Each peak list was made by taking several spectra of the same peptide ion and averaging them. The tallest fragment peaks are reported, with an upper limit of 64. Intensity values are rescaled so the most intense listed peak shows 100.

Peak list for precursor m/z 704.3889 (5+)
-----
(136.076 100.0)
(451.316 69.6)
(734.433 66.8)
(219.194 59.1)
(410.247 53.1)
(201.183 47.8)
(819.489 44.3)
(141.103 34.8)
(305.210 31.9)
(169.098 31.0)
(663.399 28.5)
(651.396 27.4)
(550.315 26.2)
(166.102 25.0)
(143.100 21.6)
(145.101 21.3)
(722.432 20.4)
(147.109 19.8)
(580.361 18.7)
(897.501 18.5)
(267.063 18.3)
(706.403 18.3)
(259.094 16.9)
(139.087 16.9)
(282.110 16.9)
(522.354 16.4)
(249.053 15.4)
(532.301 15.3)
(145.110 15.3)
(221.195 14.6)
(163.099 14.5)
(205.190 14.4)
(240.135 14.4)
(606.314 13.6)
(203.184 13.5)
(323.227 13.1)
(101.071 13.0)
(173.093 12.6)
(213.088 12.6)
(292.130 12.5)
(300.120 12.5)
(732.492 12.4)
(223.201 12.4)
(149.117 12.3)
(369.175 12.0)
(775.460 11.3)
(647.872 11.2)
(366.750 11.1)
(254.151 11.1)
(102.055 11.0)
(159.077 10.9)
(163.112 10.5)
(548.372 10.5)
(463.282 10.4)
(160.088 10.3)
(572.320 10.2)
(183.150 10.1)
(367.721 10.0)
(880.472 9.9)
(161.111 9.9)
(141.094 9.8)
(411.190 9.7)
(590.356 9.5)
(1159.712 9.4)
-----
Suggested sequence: [+304.2054]-SASLAYQN[+0.9840]AVTAVSEGK[+304.2054]PDSIPAAEK[+304.2054]
Confidence in the match: fairly confident
Modified residues: an iTRAQ 8-plex tag on the N-terminus, deamidation on N8, an iTRAQ 8-plex tag on K17 and an iTRAQ 8-plex tag on K26
Elemental formula: C133[13C]21H253N38[15N]3O51
Intensity explained: 48%
From protein: Ancillary SecYEG translocon subunit (yfgM, P76576)
Stretches of unproven order: S1-A2, Q7-I21
Assigned peaks:
451.316 y1
580.361 y2
651.396 y3
722.432 y4
819.489 y5
410.247 y5^2+
463.282 b2
550.315 b3
663.399 b4
734.433 b5
897.501 b6
532.301 b3-H2O
240.135 internal PAA
282.110 internal PDS-H2O
300.120 internal PDS
369.175 internal PAAE
706.403 internal SEGK[+304.2054]
101.071 Q immonium
102.055 E immonium
136.076 Y immonium
305.210 whole tag

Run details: The origin of the sample is Escherichia coli. The fragmentation method was HCD.